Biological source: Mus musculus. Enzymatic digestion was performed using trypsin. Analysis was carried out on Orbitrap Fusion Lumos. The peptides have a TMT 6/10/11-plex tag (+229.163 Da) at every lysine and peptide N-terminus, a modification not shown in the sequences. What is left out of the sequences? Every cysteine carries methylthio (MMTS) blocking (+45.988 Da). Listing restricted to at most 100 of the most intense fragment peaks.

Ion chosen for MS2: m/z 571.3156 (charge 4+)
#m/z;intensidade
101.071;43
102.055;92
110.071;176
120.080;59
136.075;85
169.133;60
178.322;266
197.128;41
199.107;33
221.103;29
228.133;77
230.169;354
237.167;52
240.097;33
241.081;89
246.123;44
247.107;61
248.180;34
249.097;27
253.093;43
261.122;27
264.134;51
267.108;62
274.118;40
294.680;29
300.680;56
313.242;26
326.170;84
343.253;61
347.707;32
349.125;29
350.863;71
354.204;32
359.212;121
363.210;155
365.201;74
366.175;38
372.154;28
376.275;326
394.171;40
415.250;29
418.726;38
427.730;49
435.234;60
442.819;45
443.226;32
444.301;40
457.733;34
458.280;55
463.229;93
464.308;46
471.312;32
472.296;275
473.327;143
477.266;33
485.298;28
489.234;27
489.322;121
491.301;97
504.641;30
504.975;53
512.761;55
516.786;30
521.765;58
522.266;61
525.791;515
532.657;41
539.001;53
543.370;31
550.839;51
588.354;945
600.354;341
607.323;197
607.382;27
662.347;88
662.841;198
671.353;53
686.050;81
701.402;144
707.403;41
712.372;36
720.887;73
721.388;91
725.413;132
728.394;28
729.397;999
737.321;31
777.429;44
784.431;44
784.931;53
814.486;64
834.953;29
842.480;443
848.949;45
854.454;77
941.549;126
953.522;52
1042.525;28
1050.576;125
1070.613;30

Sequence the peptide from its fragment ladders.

The neutral mass calculated from the precursor m/z 571.3156 and charge 4+ is 2281.233 Da.

y series, C-terminal end first, starting from the mass of water plus a proton (19.018):
y1 376.275: +357.257 = K(+229.16)
y2 491.301: +115.026 = D
y3 588.354: +97.053 = P
y4 725.413: +137.059 = H
y5 854.454: +129.041 = E
y6 953.522: +99.068 = V
y7 1050.576: +97.054 = P
The whole peptide (MH+) lies 1231.66 above the last y ion, matching an unread stretch

b ladder, read from the N-terminal end, beginning with a proton (1.007):
b1 359.212: +358.205 = E with the terminal +229.16
b2 472.296: +113.084 = L/I
b3 600.354: +128.058 = Q
b4 729.397: +129.043 = E
b5 842.480: +113.083 = L/I
b6 941.549: +99.069 = V

Given the precursor mass, the b ion at 941.549 and the y ion at 1050.576 break bonds that are 291.12 apart: tentatively Q + Y, order unknown

So far the sequence reads ELQELV(291.12 Da)PVEHPDK, with masses in place of the unread parts. Any L could be I.

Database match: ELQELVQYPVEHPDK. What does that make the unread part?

291.12 Da is QY, whose residues add up to 291.122.
Total: 2281.236 Da calculated, 2281.233 Da from the precursor.

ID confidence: confident, 99%
Peak identities:
101.071: immonium Q
102.055: immonium E
110.071: immonium H
136.075: immonium Y
169.133: internal PV-28
197.128: internal PV
228.133: internal VQ
230.169: cleaved tag
249.097: internal EH-18
261.122: internal YP
267.108: internal EH
294.680: y3(2+)
326.170: internal PVE
350.863: y7(3+)
354.204: y4-18(2+)
359.212: b1
363.210: y4(2+)
366.175: internal VEH
376.275: y1
418.726: y5-18(2+)
427.730: y5(2+)
444.301: a2
463.229: internal PVEH
472.296: b2
477.266: y6(2+)
489.234: internal YPVE
491.301: y2
516.786: y7-18(2+)
525.791: y7(2+)
588.354: y3
600.354: b3
607.323: y8(2+)
662.347: y9-18(2+)
662.841: y9-17(2+)
671.353: y9(2+)
701.402: a4
707.403: y4-18
712.372: b4-17
720.887: y10(2+)
721.388: y10(2+)+i
725.413: y4
729.397: b4
777.429: y11(2+)
814.486: a5
842.480: b5
854.454: y5
941.549: b6
953.522: y6
1050.576: y7